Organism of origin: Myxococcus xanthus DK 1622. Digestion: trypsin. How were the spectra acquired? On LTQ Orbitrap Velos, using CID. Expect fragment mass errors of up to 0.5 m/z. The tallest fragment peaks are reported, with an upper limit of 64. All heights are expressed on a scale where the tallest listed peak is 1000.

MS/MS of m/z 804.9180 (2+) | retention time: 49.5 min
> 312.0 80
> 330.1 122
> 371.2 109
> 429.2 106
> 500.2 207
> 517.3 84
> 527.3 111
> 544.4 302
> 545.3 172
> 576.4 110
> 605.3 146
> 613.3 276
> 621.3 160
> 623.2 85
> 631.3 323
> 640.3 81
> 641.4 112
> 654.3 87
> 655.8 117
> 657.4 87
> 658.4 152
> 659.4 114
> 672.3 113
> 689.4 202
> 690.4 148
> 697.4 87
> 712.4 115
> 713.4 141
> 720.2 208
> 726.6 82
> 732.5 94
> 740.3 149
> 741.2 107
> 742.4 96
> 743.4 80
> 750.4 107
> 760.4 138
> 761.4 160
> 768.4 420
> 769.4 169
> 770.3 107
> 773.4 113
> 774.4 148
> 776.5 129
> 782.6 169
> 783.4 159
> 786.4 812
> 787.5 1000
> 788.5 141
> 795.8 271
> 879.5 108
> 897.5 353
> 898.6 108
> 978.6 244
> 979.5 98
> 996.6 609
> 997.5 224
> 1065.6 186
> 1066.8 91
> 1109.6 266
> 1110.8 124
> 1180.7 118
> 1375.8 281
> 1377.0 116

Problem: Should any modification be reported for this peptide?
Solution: None to report.

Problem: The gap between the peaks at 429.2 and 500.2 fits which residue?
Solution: For a gap of 71.0, the match is alanine (A), with residue mass 71.0.

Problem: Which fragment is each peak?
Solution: y5 544.4; y6 +S 631.3; y7 +H 768.4; y8 +E 897.5; y9 +V 996.6; y10 +I 1109.6; y11 +A 1180.7; b4 429.2; b5 +A 500.2; b6 +I 613.3; b7 +V 712.4; b10 +EHS 1065.6; b13 +PNV 1375.8; y7-H2O 750.4; y8-H2O 879.5; b9 or y9-H2O 978.6; y7 M+1 769.4; y8 M+1 898.6; y9 M+1 997.5; y10 M+1 1110.8; b13 M+1 1377.0

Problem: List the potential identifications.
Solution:
1. AVEEAIVEHSPNVSK (very high, 99%)

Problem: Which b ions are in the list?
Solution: b4, b5, b6, b7, b10 and b13.

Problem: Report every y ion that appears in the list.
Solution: y5, y6, y7, y8, y9, y10 and y11.

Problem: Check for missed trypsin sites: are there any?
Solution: None were missed.